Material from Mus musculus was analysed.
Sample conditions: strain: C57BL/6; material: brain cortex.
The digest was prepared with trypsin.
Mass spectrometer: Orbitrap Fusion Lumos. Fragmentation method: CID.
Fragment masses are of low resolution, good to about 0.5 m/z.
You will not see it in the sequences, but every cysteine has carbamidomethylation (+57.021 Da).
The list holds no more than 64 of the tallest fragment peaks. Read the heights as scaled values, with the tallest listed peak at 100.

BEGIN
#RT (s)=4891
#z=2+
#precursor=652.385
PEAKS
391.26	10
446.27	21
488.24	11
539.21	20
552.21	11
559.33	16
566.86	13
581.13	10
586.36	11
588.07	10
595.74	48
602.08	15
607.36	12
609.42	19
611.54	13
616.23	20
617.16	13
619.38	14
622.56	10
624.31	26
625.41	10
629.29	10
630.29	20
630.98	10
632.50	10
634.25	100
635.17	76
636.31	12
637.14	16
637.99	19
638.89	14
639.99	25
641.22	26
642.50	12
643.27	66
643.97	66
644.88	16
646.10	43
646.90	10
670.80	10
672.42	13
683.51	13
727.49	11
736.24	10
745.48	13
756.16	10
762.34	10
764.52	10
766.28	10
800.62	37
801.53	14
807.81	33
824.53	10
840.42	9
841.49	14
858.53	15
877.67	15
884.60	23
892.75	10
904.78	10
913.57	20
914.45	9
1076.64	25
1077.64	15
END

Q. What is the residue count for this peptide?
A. The peptide is 11 residues long.

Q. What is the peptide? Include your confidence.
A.
- LNYLQILGELK, very strong, 99%

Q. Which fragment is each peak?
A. 391.26 -> b3 | 446.27 -> y4 | 559.33 -> y5 | 595.74 -> y10++ | 643.27 -> p-H2O++ | 672.42 -> y6 | 745.48 -> b6 | 800.62 -> y7 | 801.53 -> y7 isotope | 841.49 -> b7-NH3 | 858.53 -> b7 | 913.57 -> y8 | 914.45 -> y8 isotope | 1076.64 -> y9 | 1077.64 -> y9 isotope

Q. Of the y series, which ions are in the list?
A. y4, y5, y6, y7, y8, y9 and y10.

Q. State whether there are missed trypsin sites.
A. There are none.

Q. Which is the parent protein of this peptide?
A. FERM and PDZ domain-containing protein 1 (Frmpd1, A2AKB4), residues 384 to 394.